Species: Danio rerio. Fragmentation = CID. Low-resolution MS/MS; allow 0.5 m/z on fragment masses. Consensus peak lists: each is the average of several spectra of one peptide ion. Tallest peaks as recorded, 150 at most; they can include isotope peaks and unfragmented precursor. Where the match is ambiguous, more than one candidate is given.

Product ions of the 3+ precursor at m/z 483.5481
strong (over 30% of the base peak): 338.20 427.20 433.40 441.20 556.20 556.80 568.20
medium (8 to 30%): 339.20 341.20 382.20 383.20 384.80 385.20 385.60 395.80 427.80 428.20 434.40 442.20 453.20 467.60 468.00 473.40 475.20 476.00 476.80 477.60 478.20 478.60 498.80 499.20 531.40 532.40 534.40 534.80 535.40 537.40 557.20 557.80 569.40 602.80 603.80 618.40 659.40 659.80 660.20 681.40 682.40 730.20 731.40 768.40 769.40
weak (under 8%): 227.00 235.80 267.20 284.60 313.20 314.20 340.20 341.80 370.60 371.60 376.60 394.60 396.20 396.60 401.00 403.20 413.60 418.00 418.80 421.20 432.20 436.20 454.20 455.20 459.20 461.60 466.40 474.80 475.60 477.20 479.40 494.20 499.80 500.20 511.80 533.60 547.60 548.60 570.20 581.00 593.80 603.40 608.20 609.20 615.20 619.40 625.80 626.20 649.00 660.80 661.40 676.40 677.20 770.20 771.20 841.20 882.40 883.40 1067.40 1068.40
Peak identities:
- 338.20: y2+
- 453.20: y3+
- 568.20: y4+
- 681.40: y5+
- 341.20: y5++
- 421.20: y6++
- 1067.40: y8+
- 534.40: y8++
- 602.80: y9++
- 659.40: y10++
- 382.20: b3+
- 608.20: b5+
- 768.40: b6+
- 384.80: b6++
- 441.20: b7++
- 498.80: b8++
- 556.20: b9++
- 436.20: y3-NH3+
- 454.20: y3+ 13C
- 769.40: b6+ 13C
- 1068.40: y8+ 13C
Proposed sequence: MLHPEC[Carbamidomethyl]LDDYR
Certainty: 99%
Modifications: carbamidomethylation on C6; Formula: C61H93N17O20S2; Share of listed intensity explained: 38%; Bonds covered: 8 of 10